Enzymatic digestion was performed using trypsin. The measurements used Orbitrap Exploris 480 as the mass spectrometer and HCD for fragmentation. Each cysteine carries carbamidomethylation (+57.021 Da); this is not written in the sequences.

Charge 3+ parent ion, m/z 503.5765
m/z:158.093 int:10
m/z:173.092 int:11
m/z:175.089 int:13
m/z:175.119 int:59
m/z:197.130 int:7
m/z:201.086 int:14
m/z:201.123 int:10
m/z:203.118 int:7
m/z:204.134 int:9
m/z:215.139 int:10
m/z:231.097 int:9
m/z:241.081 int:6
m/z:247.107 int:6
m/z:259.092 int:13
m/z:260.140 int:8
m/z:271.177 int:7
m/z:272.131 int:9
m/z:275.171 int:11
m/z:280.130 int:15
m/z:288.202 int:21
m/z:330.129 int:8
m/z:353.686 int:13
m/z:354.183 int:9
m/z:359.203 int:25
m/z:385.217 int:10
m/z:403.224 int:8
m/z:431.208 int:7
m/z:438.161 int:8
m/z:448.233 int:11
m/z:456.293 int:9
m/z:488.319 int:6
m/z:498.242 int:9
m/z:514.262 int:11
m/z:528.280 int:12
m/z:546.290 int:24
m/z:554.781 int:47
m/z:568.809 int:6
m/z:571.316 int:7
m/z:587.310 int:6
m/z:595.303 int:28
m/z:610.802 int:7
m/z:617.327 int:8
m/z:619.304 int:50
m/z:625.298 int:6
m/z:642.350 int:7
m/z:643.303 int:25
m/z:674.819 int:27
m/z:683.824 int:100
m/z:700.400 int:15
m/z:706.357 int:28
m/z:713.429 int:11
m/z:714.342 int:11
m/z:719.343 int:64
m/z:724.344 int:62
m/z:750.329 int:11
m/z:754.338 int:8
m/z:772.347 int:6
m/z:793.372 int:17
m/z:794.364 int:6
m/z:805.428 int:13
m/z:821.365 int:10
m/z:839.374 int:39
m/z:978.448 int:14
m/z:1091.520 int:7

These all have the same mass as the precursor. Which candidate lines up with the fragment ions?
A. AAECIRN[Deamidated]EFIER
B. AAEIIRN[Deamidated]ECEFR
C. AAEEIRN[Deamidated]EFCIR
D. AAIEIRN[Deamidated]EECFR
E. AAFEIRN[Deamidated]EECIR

AAEEIRN[Deamidated]EFCIR (C). In terms of matched b and y ions, the counts are 4 for A, 5 for B, 11 for C, 5 for D and 5 for E.

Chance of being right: 0.99
Matched peaks:
mz,ion
158.093,y1-NH3
173.092,int. AE-CO
175.119,y1
201.086,int. AE
231.097,int. EE-CO
241.081,int. EE-H2O
259.092,int. EE
271.177,y2-NH3
288.202,y2
330.129,int. AEE
385.217,int. IRN[Deamidated]
431.208,y3-NH3
448.233,y3
498.242,y7++
514.262,int. EIRN[Deamidated]
528.280,int. EEIR
554.781,y8++
595.303,y4
619.304,y9++
674.819,y10-H2O++
683.824,y10++
719.343,y11++
724.344,y5
821.365,y6-H2O
839.374,y6
978.448,y7-NH3
1091.520,y8-NH3